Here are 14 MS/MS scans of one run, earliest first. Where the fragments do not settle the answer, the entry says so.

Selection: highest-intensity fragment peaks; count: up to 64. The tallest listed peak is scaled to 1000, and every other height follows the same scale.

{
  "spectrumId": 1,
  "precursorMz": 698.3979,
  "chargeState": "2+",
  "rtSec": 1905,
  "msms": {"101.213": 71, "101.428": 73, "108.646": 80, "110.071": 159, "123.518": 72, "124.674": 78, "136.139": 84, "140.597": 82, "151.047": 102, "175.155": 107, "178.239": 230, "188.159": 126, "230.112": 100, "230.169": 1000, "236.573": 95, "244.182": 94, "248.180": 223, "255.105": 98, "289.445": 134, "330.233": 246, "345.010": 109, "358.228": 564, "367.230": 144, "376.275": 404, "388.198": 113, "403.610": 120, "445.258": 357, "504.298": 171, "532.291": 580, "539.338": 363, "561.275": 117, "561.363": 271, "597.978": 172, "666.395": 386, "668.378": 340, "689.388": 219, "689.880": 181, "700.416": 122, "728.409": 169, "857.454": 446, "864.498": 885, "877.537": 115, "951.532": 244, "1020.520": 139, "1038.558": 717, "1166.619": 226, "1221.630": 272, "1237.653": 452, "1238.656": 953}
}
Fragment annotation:
ion	m/z
y1	376.275
y2	539.338
y3	668.378
y5	864.498
y6	951.532
y7	1038.558
b1	358.228
b2	445.258
b3	532.291
b5	728.409
b6	857.454
b7	1020.520
a1	330.233
a3	504.298
a5	700.416
precursor-H2O^2	689.388
precursor-NH3^2	689.880
tag ion	230.169
Suggested sequence: [TMT6plex]-QSSPVEYK[TMT6plex]
Est. probability: 99%
Other possibilities: none close
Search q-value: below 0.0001 | From protein: Calnexin (CANX, A0ABI7ZKC6) | Location: 469-476 | Measured neutral mass: 1394.781 Da

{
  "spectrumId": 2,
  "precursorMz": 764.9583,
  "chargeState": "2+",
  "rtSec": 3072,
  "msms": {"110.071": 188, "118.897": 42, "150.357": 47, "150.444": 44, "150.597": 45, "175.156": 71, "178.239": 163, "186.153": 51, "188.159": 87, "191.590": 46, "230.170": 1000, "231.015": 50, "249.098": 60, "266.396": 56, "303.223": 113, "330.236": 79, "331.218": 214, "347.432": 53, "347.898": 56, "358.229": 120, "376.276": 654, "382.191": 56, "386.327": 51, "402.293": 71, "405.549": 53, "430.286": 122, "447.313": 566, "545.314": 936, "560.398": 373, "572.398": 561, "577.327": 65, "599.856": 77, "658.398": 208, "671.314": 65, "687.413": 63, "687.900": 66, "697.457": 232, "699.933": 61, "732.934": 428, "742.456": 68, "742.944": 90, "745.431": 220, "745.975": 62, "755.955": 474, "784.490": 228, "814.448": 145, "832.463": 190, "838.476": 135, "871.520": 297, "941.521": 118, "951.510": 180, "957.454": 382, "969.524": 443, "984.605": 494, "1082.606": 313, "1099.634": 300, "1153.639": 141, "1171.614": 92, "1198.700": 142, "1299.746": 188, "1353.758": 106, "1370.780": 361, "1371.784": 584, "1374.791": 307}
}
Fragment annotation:
ion	m/z
y1	376.276
y2	447.313
y3	560.398
y4	697.457
y5	784.490
y6	871.520
y7	984.605
y8	1099.634
y9	1198.700
y9^2	599.856
b1	331.218
b2	430.286
b3	545.314
b4	658.398
b5	745.431
b6	832.463
b7	969.524
b8	1082.606
b9	1153.639
b9^2	577.327
b6-H2O	814.448
b7-H2O	951.510
a1	303.223
a2	402.293
a7	941.521
precursor-H2O^2	755.955
Imm-H	110.071
tag ion	230.170
Suggested sequence: [TMT6plex]-TVDLSSHLAK[TMT6plex]
Est. probability: 99%
Other possibilities: none close
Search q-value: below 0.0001 | From protein: Dolichyl-diphosphooligosaccharide--protein glycosyltransferase subunit 1 (RPN1, A0ABI7X044) | Location: 39-48 | Measured neutral mass: 1527.902 Da

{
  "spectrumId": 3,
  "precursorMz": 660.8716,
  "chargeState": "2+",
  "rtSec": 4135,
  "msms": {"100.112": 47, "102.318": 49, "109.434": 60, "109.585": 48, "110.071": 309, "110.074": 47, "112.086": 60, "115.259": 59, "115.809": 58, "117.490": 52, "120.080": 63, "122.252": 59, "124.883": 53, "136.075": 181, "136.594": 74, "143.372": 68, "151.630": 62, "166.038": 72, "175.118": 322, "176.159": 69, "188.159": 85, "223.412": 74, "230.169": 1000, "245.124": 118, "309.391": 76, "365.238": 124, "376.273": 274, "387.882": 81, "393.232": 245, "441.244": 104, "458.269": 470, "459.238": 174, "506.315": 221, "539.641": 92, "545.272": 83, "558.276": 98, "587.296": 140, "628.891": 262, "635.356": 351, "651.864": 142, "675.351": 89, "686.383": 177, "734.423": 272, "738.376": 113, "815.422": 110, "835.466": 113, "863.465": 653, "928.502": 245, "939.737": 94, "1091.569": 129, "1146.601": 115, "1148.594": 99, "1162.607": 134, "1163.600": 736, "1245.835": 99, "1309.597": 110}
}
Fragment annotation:
ion	m/z
y1	175.118
y4	458.269
y6	686.383
y7	815.422
y8	928.502
b1	393.232
b2	506.315
b3	635.356
b4	734.423
b5	863.465
y2-NH3	245.124
y4-NH3	441.244
a1	365.238
a5	835.466
precursor-H2O^2	651.864
Imm-R-NH3	112.086
Imm-Y	136.075
tag ion	230.169
Suggested sequence: [TMT6plex]-YLEVEPVSR
Est. probability: 99%
Other possibilities: none close
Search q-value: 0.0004 | From protein: Ergosterol biosynthesis 28 homolog (ERG28, A0ABI7ZZS4) | Location: 127-135 | Measured neutral mass: 1319.729 Da

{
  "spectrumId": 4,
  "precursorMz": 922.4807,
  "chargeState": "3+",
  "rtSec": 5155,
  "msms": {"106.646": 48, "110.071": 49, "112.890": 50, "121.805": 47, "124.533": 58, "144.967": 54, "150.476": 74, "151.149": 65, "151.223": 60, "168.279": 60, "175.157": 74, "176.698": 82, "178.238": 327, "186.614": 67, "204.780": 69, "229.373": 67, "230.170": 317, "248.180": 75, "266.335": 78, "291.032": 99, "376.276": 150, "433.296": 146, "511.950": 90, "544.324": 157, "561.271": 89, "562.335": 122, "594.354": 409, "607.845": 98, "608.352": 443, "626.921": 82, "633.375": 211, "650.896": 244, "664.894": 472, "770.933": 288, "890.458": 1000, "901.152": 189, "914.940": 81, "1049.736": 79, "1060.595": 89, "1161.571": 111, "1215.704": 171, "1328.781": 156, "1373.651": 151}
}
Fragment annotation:
ion	m/z
y1	376.276
y2	433.296
y3	562.335
y4	633.375
b5^2	544.324
b6	1215.704
b6^2	608.352
b7	1328.781
b7^2	664.894
b9^2	770.933
y9-CH4SO	1161.571
y11-CH4SO	1373.651
precursor-CH4SO^3	901.152
tag ion	230.170
Suggested sequence: [TMT6plex]-LEK[TMT6plex]EEQIPDGM[Oxidation]C[Carbamidomethyl]IDAEGK[TMT6plex]
Est. probability: 90%
Other possibilities: none close
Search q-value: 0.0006 | From protein: Regucalcin (RGN, A0ABI7W8U4) | Location: 282-299 | Measured neutral mass: 2764.420 Da

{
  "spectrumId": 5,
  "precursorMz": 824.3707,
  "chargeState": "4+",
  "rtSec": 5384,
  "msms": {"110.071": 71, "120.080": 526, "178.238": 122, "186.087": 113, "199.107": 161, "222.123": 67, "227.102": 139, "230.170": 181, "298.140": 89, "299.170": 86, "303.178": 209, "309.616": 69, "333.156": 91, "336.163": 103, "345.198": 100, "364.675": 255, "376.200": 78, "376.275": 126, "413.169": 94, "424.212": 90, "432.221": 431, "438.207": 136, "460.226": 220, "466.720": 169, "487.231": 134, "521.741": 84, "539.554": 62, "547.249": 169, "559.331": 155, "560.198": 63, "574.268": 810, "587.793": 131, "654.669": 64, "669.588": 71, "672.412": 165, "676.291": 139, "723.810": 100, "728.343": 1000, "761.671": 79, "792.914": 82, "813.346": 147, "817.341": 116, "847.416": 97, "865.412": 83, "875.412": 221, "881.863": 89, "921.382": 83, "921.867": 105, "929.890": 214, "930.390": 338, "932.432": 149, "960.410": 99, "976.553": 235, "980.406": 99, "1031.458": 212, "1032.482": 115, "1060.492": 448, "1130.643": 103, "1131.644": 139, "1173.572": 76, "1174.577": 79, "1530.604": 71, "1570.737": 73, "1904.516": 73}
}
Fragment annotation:
ion	m/z
y2	303.178
y3	432.221
b1	345.198
b2	460.226
b3	574.268
b5	728.343
b6	875.412
b7	932.432
b8	1060.492
b9	1173.572
a6	847.416
int. GQ	186.087
int. TP	199.107
int. PE	227.102
int. PEA	298.140
int. GQL	299.170
int. FGQ	333.156
int. PEAD	413.169
int. PGFGQ	487.231
Imm-H	110.071
Imm-F	120.080
tag ion	230.170
b9 M+1	1174.577
Suggested sequence: [TMT6plex]-DDNPGFGQLVTPEADAM[Oxidation]C[Carbamidomethyl]TAFHENEQR
Est. probability: 90%
Other possibilities: none close
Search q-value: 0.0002 | From protein: Albumin (ALB, P49064) | Location: 131-157 | Measured neutral mass: 3293.454 Da

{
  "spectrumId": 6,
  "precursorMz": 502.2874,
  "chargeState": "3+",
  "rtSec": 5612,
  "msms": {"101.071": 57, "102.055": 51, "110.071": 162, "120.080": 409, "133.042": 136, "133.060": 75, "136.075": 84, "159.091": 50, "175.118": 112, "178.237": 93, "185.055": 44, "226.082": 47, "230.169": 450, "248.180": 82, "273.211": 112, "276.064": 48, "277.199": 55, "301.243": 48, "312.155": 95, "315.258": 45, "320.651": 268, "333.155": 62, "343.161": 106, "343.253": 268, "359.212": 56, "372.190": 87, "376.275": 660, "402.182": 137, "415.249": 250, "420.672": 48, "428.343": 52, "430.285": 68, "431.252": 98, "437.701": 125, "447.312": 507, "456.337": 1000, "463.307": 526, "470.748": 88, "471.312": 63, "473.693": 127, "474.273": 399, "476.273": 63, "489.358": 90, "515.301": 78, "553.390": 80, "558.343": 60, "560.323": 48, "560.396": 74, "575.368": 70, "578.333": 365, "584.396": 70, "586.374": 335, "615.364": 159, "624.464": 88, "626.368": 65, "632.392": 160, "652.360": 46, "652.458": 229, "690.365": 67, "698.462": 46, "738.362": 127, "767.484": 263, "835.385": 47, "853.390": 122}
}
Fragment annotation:
ion	m/z
y1	376.275
y2	463.307
y3	578.333
y4	738.362
y5	853.390
b1	343.253
b2	456.337
b3	553.390
b4	652.458
b5	767.484
y3-H2O	560.323
y5-H2O	835.385
a1	315.258
a2	428.343
a4	624.464
int. PVD	312.155
Imm-C(cam)	133.042
tag ion	230.169
Suggested sequence: [TMT6plex]-LLPVDC[Carbamidomethyl]DSK[TMT6plex]
Est. probability: 99%
Other possibilities: none close
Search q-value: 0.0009 | From protein: LEM domain-containing protein (LEMD2, A0ABI7YTS9) | Location: 293-301 | Measured neutral mass: 1503.840 Da

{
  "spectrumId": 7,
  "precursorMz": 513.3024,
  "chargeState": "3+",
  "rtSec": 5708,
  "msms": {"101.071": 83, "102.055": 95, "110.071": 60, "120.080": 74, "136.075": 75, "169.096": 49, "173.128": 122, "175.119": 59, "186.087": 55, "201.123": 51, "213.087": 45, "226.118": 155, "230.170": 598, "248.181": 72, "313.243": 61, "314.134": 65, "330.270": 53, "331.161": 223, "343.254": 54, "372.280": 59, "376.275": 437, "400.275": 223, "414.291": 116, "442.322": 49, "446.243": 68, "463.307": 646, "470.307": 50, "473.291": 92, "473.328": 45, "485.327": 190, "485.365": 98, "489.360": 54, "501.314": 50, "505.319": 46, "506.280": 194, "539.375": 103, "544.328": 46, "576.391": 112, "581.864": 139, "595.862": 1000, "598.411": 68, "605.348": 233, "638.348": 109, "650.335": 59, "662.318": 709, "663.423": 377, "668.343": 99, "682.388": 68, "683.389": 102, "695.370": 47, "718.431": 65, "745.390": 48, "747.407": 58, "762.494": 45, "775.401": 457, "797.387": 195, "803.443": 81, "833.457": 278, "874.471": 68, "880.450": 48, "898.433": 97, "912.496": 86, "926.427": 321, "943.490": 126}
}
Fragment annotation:
ion	m/z
y1	376.275
y2	463.307
y3	576.391
y4	663.423
y5	762.494
b2	446.243
b4	662.318
b5	775.401
b6	874.471
b7-H2O	943.490
a5	747.407
tag ion	230.170
Suggested sequence: [TMT6plex]-TDTDLVSLSK[TMT6plex] at M+1
Est. probability: 90%
Other possibilities: none close
Measured neutral mass: 1536.885 Da (M+1 peak)

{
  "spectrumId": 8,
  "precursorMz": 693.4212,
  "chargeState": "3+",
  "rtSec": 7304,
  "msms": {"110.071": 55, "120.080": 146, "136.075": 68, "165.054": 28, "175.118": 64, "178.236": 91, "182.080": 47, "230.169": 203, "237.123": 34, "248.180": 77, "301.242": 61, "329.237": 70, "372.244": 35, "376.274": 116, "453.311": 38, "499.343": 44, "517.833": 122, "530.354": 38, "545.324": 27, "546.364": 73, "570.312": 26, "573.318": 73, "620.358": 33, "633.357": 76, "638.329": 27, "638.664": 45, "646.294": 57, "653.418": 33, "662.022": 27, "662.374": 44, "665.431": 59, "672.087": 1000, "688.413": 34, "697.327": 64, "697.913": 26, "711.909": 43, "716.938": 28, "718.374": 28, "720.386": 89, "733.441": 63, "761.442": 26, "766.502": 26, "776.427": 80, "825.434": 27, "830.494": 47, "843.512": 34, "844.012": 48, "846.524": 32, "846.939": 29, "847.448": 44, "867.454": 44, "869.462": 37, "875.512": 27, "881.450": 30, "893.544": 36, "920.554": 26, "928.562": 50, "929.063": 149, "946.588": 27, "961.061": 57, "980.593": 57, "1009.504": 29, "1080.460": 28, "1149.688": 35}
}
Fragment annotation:
ion	m/z
y1	376.274
y4^2	453.311
y5^2	517.833
y6	1149.688
y9^2	716.938
y12^2	875.512
b1	329.237
b3	499.343
b6	830.494
y12-CH4SO^2	843.512
b5-CH4SO	653.418
b6-CH4SO	766.502
b8-CH4SO	980.593
a1	301.242
precursor-CH4SO^3	672.087
tag ion	230.169
y12-CH4SO^2 M+1	844.012
Suggested sequence: [TMT6plex]-VGLM[Oxidation]AIVDEATK[TMT6plex]K[TMT6plex]
Est. probability: 90%
Other possibilities: none close
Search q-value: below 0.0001 | From protein: Apolipoprotein A-I (APOA1, A0ABI7YH13) | Location: 300-312 | Measured neutral mass: 2077.242 Da

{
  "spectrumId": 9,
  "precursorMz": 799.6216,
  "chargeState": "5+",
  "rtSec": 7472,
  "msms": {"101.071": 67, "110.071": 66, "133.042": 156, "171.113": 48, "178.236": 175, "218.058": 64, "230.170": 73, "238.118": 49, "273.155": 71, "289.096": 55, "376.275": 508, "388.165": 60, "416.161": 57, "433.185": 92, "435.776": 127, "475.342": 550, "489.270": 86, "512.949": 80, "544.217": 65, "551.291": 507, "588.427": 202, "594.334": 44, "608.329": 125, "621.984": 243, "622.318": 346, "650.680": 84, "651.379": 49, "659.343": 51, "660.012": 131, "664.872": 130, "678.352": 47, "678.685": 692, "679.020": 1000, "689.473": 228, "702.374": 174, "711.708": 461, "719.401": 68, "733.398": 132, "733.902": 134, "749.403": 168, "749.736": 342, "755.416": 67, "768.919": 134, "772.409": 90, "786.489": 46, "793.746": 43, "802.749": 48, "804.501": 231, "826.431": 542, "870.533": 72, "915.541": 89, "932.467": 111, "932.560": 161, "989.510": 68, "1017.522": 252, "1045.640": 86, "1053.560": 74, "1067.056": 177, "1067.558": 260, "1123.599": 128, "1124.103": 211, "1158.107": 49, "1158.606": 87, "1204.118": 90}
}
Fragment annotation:
ion	m/z
y1	376.275
y2	475.342
y3	588.427
y4	689.473
y5	804.501
y6	932.560
y7	1045.640
b4^2	435.776
b8^2	608.329
b9^2	664.872
b10^2	733.398
b10^3	489.270
b11^2	768.919
b11^3	512.949
b12^2	826.431
b12^3	551.291
b14^2	932.467
b14^3	621.984
b16^2	1017.522
b16^3	678.685
b17^2	1067.056
b17^3	711.708
b18^2	1123.599
b18^3	749.403
b19^3	802.749
y5-H2O	786.489
int. LG	171.113
int. GC[Carbamidomethyl]	218.058
int. C[Carbamidomethyl]Q	289.096
int. GGC[Carbamidomethyl]L	388.165
int. C[Carbamidomethyl]PTG	416.161
int. PTGC[Carbamidomethyl]Q	544.217
Imm-Q	101.071
Imm-H	110.071
Imm-C(cam)	133.042
tag ion	230.170
b14^3 M+1	622.318
b16^3 M+1	679.020
b10^2 M+1	733.902
b18^3 M+1	749.736
b17^2 M+1	1067.558
b18^2 M+1	1124.103
Suggested sequence: [TMT6plex]-K[TMT6plex]APDAGGC[Carbamidomethyl]LHADPDLGVLC[Carbamidomethyl]PTGC[Carbamidomethyl]QLQDTLVK[TMT6plex]
Est. probability: 99%
Other possibilities: none close
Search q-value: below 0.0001 | From protein: Fibrinogen beta chain (FGB, A0ABI7Z0Z5) | Location: 128-158 | Measured neutral mass: 3993.072 Da

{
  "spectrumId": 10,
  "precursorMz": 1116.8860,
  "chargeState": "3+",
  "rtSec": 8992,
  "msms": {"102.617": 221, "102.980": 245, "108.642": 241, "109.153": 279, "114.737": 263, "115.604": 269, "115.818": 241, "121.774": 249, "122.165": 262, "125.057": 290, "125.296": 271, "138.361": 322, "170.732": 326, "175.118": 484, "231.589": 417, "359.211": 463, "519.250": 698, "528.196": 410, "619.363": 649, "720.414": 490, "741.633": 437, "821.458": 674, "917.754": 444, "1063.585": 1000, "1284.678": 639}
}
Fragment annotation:
ion	m/z
y1	175.118
y4	519.250
b1	359.211
b3	619.363
b4	720.414
b5	821.458
b7	1063.585
Suggested sequence: [TMT6plex]-EIFTTLEYGPVPESHAC[Carbamidomethyl]ALAWLDTQDR
Est. probability: 90%
Other possibilities: none close
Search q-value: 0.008 | From protein: Aldehyde dehydrogenase domain-containing protein (ALDH16A1, A0ABI7Z6V8) | Location: 12-38 | Measured neutral mass: 3347.636 Da

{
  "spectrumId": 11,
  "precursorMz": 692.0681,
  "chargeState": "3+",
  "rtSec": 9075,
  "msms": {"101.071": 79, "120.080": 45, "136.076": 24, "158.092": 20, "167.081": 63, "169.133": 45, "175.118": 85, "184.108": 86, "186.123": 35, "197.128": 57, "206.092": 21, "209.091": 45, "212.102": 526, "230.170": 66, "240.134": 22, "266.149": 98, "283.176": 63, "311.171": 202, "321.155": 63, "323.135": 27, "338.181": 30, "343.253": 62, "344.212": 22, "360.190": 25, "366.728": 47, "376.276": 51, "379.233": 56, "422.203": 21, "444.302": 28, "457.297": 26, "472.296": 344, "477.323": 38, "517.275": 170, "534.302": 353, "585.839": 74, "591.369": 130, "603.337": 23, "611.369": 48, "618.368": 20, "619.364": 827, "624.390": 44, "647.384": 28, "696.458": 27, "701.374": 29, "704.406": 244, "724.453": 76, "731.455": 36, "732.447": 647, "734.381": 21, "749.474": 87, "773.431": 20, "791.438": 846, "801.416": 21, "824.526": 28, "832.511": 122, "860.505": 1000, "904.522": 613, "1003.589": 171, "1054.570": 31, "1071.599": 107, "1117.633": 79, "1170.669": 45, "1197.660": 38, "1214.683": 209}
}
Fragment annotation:
ion	m/z
y1	175.118
y2	338.181
y4	534.302
y5	647.384
y6	704.406
y7	791.438
y8	904.522
y9	1003.589
y10	1117.633
y11	1214.683
b1	343.253
b2	472.296
b3	619.364
b4	732.447
b5	860.505
b7	1071.599
b8	1170.669
y1-NH3	158.092
y2-NH3	321.155
y4-NH3	517.275
y7-H2O	773.431
y11-NH3	1197.660
b7-NH3	1054.570
a2	444.302
a3	591.369
a5	832.511
int. PV-CO	169.133
int. PN-CO	184.108
int. PV	197.128
int. PN	212.102
int. PNV	311.171
int. PVY	360.190
Imm-Q	101.071
Imm-F	120.080
Imm-Y	136.076
tag ion	230.170
Suggested sequence: [TMT6plex]-LEFIQPNVISGIPVYR
Est. probability: 99%
Other possibilities: none close
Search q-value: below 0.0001 | From protein: 2-oxoisovalerate dehydrogenase subunit alpha (TMEM91, A0ABI7XAC1) | Location: 164-179 | Measured neutral mass: 2073.182 Da

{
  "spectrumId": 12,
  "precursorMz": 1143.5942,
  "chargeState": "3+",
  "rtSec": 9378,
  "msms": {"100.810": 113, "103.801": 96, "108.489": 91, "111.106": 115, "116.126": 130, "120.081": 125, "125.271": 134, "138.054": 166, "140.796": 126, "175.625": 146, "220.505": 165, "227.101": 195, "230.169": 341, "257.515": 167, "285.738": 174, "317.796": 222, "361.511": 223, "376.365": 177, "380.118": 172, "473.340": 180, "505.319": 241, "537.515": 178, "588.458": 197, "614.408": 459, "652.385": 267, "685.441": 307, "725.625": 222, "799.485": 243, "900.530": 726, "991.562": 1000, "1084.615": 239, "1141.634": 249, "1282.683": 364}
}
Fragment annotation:
ion	m/z
y2	505.319
y3	652.385
y6	991.562
y8	1282.683
b4	614.408
b5	685.441
b6	799.485
b7	900.530
b9	1084.615
b10	1141.634
int. PE	227.101
Imm-F	120.081
tag ion	230.169
Suggested sequence: [TMT6plex]-VSVVANTPSGPVEAFDFAEYQPELFEK[TMT6plex]
Est. probability: 90%
Other possibilities: none close
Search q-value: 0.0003 | From protein: Collagen type VI alpha 3 chain (COL6A3, A0ABI7X184) | Location: 1681-1707 | Measured neutral mass: 3427.761 Da

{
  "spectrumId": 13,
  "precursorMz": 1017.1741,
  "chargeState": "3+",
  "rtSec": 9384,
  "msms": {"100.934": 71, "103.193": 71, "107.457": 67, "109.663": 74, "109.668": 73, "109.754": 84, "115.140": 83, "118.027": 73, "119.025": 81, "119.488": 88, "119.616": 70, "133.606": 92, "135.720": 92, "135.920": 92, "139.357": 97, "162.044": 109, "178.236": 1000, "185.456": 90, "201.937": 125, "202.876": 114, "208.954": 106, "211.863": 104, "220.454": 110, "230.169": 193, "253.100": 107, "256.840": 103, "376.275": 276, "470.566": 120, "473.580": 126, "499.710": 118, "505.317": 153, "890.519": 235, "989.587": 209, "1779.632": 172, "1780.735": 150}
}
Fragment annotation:
ion	m/z
y1	376.275
y2	505.317
b6	890.519
b7	989.587
tag ion	230.169
Suggested sequence: [TMT6plex]-STM[Oxidation]IVLVPTC[Carbamidomethyl]YEWFEEWQEK[TMT6plex]
Est. probability: 60%
Other possibilities: none close
Measured neutral mass: 3048.500 Da

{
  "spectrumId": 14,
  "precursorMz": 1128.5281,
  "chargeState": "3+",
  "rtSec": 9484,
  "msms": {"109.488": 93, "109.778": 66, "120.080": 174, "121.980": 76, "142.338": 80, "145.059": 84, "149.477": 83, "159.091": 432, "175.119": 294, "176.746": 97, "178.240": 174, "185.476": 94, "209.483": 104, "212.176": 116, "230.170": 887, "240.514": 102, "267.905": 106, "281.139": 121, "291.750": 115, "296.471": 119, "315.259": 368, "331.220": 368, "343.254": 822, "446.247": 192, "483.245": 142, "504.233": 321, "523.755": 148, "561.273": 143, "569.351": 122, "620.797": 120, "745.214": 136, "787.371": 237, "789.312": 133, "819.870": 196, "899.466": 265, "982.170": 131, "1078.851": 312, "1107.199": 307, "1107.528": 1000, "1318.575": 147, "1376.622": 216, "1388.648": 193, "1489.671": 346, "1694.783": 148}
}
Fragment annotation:
ion	m/z
y1	175.119
y2	331.220
y3	446.247
y4	561.273
y4^2	281.139
y8^2	504.233
b1	343.254
b3	569.351
b6	899.466
y12-NH3	1318.575
a1	315.259
precursor-CH4SO^3	1107.199
Imm-F	120.080
Imm-W	159.091
tag ion	230.170
precursor-CH4SO^3 M+1	1107.528
Suggested sequence: [TMT6plex]-LPESENM[Oxidation]EEFWANLIGGVDMVTDDDRR
Est. probability: 90%
Other possibilities: none close
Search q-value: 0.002 | From protein: Fatty acid synthase (FASN, A0ABI7YDG3) | Location: 166-192 | Measured neutral mass: 3382.562 Da

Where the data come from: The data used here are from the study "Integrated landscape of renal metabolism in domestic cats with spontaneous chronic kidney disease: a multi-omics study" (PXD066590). This sample is of Felis catus origin. Sample conditions: material: kidney cortex. Proteins were subjected to digestion with trypsin. Which instrument? Orbitrap Fusion Lumos.